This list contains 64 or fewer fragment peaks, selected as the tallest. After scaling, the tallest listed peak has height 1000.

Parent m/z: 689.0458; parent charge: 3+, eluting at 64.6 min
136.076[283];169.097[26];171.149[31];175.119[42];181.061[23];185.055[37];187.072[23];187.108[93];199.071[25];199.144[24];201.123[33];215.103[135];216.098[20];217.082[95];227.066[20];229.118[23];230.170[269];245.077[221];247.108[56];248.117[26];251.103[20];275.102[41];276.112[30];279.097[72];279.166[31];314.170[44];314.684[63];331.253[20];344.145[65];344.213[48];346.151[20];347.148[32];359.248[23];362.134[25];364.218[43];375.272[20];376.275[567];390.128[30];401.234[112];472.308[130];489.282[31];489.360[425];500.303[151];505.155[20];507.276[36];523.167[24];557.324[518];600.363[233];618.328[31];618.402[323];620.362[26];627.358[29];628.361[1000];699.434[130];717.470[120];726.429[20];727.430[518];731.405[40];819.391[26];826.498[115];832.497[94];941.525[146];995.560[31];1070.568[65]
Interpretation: [TMT6plex]-GGGVGAVVDEYDVELK[TMT6plex] (confidence 99%)
Mods: a TMT 6/10/11-plex tag on the N-terminus and a TMT 6/10/11-plex tag on K16 | Calculated mass: 2064.1145 Da | Matched intensity: 88% | Observed mass: 2064.116 Da | Order not fixed by the main ion series: G1-G2
Marked peaks: 628.361 is b6 | 376.275 is y1 | 727.430 is b7 | 557.324 is b5 | 489.360 is y2 | 618.402 is y3 | 136.076 is imm Y | 230.170 is intact tag | 600.363 is a6 | 245.077 is int. DE | 500.303 is b4 | 941.525 is b9 | 215.103 is int. VD | 699.434 is a7 | 472.308 is a4 | 717.470 is y4 | 826.498 is b8 | 401.234 is b3 | 217.082 is int. DE-CO | 832.497 is y5 | 187.108 is int. VD-CO | 279.097 is int. YD | 344.145 is int. VDE | 1070.568 is b10 | 344.213 is b2 | 314.170 is int. VVD | 201.123 is int. VE-CO | 995.560 is y6 | 489.282 is y6-H2O²⁺ | 171.149 is int. VV-CO | 199.144 is int. VV | 523.167 is int. DEYD | 229.118 is int. VE | 359.248 is y1-NH3 | 251.103 is int. YD-CO | 227.066 is int. DE-H2O

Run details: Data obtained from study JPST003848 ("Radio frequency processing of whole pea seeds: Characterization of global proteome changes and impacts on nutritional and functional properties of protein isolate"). Source organism: Lathyrus oleraceus subsp. oleraceus. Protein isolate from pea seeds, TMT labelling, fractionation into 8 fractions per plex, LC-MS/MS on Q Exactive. Experimental condition: material: seed protein isolate. The digesting enzyme was trypsin. Instrument used: Q Exactive. Fragmentation used: HCD.